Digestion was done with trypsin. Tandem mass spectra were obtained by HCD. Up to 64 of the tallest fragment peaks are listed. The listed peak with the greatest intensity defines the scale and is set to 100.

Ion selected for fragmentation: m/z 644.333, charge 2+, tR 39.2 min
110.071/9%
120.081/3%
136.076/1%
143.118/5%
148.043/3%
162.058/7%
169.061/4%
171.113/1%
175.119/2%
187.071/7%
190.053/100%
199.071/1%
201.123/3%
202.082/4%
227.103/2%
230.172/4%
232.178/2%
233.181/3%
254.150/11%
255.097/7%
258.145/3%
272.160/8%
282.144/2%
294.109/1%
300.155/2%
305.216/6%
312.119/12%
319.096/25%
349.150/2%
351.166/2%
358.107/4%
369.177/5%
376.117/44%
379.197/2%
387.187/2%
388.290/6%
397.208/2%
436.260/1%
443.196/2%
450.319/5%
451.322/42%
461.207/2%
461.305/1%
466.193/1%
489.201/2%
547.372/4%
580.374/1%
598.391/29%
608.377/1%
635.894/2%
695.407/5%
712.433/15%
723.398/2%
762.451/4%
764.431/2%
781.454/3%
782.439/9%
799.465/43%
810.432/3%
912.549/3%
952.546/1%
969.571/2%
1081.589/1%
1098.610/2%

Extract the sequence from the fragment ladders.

The precursor, m/z 644.333 with charge state 2+, has neutral mass 1286.651 Da.

The y series goes from the C-terminus, and its starting value is water plus a proton (19.018):
y1 451.322: +432.304 = K(+304.21)
y2 598.391: +147.069 = F
y3 712.433: +114.042 = N
y4 799.465: +87.032 = S
y5 912.549: +113.084 = L/I
y6 969.571: +57.022 = G
y7 1098.610: +129.039 = E
Going from the last y ion to the whole peptide (MH+): 189.05 = M(+15.99) with the terminal +42.01

b series, reading in from the N-terminus, initial value a proton (1.007):
b1 190.053: +189.046 = M(+15.99) with the terminal +42.01
b2 319.096: +129.043 = E
b3 376.117: +57.021 = G
b4 489.201: +113.084 = L/I

The spectrum is assigned to [Acetyl]-M[Oxidation]EGISNFK[TMTpro], calculated mass 1286.650 Da. The mass differences alone cannot distinguish L from I.

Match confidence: confident, 99%
Annotated peaks: y1 +K[TMTpro] 451.322, y2 +F 598.391, y3 +N 712.433, y4 +S 799.465, y5 +I 912.549, y6 +G 969.571, y7 +E 1098.610, b1 +[Acetyl]-M[Oxidation] 190.053, b2 +E 319.096, b3 +G 376.117, b4 +I 489.201, y3-NH3 695.407, y4-H2O 781.454, y4-NH3 782.439, y6-NH3 952.546, y7-NH3 1081.589, b2-CH4SO 255.097, b3-CH4SO 312.119, b3-H2O 358.107, a1 162.058, a4 461.207, internal GI-CO 143.118, internal EG-H2O 169.061, internal GI 171.113, internal EG 187.071, internal IS 201.123, internal SN 202.082, internal GIS 258.145, internal EGI-H2O 282.144, internal EGI 300.155, internal SNF 349.150, internal EGIS 387.187, immonium F 120.081, cleaved tag 305.216